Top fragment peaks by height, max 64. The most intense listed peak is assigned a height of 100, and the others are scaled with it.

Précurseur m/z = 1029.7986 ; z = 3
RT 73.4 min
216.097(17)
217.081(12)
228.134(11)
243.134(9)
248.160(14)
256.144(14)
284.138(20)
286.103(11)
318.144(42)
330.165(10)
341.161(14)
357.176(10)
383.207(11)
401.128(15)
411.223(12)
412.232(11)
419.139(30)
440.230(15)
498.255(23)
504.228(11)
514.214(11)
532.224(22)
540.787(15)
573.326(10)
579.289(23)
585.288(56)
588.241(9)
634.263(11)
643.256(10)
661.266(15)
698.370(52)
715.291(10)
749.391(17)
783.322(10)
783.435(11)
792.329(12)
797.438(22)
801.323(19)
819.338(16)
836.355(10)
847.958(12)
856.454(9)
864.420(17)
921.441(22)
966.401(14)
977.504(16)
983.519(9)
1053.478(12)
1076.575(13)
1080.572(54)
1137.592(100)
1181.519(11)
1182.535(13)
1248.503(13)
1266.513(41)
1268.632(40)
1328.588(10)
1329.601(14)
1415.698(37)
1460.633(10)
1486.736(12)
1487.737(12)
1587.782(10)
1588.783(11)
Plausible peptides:
* N(+0.98)TSDIESAFGDGAYATAFMGPWVISSYTK (prob. 98%)
PTMs: deamidation on N1
Mass error: -3.7 ppm
Intensity explained: 67%
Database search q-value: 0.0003
Source protein: Extracellular solute-binding protein family 1 (Cthe_1020, A3DE73)
Residues: 275-303
Species: Acetivibrio thermocellus
Precursor neutral mass: 3086.374 Da
Order taken from the database: N1-T2, S3-D4, S7-A8, G10-A13, Y14-A15, T28-K29
Fragment annotation:
217.081,b(2)
243.134,IE internal
248.160,y(2)
284.138,y(5)-18^2+
286.103,b(3)-18
330.165,IES internal
341.161,GPW internal
383.207,PWV internal
401.128,b(4)-18
411.223,y(3)
419.139,b(4)
440.230,GPWV internal
498.255,y(4)
504.228,a(5)
514.214,b(5)-18
532.224,b(5)
540.787,y(9)^2+
585.288,y(5)
643.256,b(6)-18
661.266,b(6)
698.370,y(6)
797.438,y(7)
801.323,b(8)-18
819.338,b(8)
966.401,b(9)
983.519,y(8)
1080.572,y(9)
1137.592,y(10)
1248.503,b(13)-18
1266.513,b(13)
1268.632,y(11)
1415.698,y(12)
1486.736,y(13)
1487.737,y(13) M+1
1587.782,y(14)
1588.783,y(14) M+1

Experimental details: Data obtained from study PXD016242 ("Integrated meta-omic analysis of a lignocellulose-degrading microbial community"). enzyme=trypsin. Instrument: Q Exactive (fragmentation by HCD).